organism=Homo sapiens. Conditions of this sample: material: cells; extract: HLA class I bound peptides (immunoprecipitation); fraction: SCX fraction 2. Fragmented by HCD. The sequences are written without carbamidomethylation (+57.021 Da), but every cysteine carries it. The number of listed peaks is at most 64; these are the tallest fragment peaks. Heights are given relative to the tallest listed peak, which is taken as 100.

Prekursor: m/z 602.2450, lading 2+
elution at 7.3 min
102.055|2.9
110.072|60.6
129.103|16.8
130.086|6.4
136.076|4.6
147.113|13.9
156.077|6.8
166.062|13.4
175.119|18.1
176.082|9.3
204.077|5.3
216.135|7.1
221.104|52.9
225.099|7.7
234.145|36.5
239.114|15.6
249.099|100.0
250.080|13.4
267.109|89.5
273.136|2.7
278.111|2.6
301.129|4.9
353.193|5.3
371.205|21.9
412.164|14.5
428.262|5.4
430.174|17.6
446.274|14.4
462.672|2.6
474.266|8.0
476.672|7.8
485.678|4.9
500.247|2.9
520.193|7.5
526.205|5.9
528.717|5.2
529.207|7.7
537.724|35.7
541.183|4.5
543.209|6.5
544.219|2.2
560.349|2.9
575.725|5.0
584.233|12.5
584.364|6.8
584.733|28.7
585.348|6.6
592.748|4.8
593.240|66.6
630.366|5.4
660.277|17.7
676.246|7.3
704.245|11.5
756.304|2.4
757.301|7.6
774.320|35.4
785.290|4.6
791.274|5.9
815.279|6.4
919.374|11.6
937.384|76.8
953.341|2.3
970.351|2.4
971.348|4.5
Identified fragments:
147.113,y_1 +K
234.145,y_2 +S
371.205,y_3 +H
500.247,y_4 +E
660.277,y_5 +C
774.320,y_6 +N
937.384,y_7 +Y
537.724,y_8++ +H
267.109,b_2 +Q[Deamidated]H
430.174,b_3 +Y
544.219,b_4 +N
704.245,b_5 +C
970.351,b_7 +EH
485.678,b_7++
129.103,y_1-H2O
130.086,y_1-NH3
216.135,y_2-H2O
353.193,y_3-H2O
756.304,y_6-H2O
757.301,y_6-NH3
919.374,y_7-H2O
528.717,y_8-H2O++
529.207,y_8-NH3++
249.099,b_2-H2O
250.080,b_2-NH3
412.164,b_3-H2O
526.205,b_4-H2O
815.279,b_6-H2O
476.672,b_7-H2O++
520.193,b_8-H2O++
102.055,a_1
239.114,a_2
593.240,p-H2O++
225.099,int(HS)
273.136,int(HY-CO)
301.129,int(HY)
541.183,int(NCEH)
110.072,H immonium
136.076,Y immonium
What it could be:
- Q[Deamidated]HYNCEHSK [99%]
Molecular formula: C49H70N16O18S
Monoisotopic mass: 1202.4775 Da
Organism: Homo sapiens
Measured neutral mass: 1202.475 Da
Order not shown by the fragments: none